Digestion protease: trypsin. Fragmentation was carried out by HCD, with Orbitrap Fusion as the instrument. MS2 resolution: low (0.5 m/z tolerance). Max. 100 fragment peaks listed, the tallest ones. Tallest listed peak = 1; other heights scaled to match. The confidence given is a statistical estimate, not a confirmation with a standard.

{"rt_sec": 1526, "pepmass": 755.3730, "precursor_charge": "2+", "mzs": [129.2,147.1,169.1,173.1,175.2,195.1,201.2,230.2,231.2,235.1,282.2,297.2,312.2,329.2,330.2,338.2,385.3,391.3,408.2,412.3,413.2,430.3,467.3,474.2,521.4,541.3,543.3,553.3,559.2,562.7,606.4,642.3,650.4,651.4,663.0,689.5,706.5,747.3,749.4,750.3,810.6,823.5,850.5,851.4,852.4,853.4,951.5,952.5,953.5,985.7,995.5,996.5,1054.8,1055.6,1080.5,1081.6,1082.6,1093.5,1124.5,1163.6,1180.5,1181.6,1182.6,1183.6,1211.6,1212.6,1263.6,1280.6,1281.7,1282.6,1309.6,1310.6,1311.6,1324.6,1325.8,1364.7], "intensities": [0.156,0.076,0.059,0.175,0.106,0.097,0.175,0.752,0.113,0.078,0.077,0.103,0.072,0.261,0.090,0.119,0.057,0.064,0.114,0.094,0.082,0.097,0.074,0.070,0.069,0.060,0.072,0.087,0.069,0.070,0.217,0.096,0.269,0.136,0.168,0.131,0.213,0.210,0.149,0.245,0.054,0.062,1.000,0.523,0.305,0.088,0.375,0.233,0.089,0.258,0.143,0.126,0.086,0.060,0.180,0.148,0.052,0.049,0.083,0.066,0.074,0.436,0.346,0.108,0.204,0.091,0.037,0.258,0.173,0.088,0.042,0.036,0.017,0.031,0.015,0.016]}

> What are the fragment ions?
175.2 is y1 | 553.3 is y5 | 650.4 is y6 | 850.5 is y8 | 951.5 is y9 | 1080.5 is y10 | 1181.6 is y11 | 1280.6 is y12 | 230.2 is b2 | 329.2 is b3 | 430.3 is b4 | 559.2 is b5 | 467.3 is y9-18^2 | 1163.6 is y11-18 | 1263.6 is y12-17 | 312.2 is b3-17 | 412.3 is b4-18 | 541.3 is b5-18 | 642.3 is b6-18 | 651.4 is y6 iso1 | 851.4 is y8 iso1 | 952.5 is y9 iso1 | 1081.6 is y10 iso1 | 1182.6 is y11 iso1 | 1281.7 is y12 iso1

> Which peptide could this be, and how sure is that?
TQVTETPCPPPSPR (0.99)